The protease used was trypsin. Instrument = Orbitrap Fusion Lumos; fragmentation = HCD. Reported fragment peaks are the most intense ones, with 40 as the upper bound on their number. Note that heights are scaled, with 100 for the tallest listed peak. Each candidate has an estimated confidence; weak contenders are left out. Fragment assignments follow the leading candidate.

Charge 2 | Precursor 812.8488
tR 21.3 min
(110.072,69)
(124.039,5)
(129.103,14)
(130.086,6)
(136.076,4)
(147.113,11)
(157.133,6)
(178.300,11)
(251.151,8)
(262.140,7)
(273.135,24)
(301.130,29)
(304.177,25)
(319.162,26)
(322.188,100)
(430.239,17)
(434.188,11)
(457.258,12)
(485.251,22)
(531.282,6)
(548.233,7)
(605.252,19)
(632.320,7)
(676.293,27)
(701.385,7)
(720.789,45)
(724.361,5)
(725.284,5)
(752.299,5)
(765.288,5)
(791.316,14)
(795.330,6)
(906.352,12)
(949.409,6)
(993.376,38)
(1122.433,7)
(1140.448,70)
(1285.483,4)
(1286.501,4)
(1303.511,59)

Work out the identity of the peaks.
147.11 = y1, 262.14 = y2, 319.16 = y3, 434.19 = y4, 548.23 = y5, 605.25 = y6, 676.29 = y7, 791.32 = y8, 906.35 = y9, 993.38 = y10, 1140.45 = y11, 1303.51 = y12, 720.79 = y13^2, 322.19 = b3, 485.25 = b4, 632.32 = b5, 949.41 = b8, 129.10 = y1-18, 130.09 = y1-17, 1122.43 = y11-18, 304.18 = b3-18, 157.13 = a2, 457.26 = a4, 251.15 = int. LH, 273.14 = int. HY-28, 301.13 = int. HY, 110.07 = immonium H, 136.08 = immonium Y

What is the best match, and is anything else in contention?
ALHYFSDDAGNDGDK (almost certain, 99%)

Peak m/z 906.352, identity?
The signal at m/z 906.352 is annotated y9: the last 9 residues (DDAGNDGDK), charge 1+.

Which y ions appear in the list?
y1, y2, y3, y4, y5, y6, y7, y8, y9, y10, y11, y12 and y13.

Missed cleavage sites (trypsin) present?
No site was missed.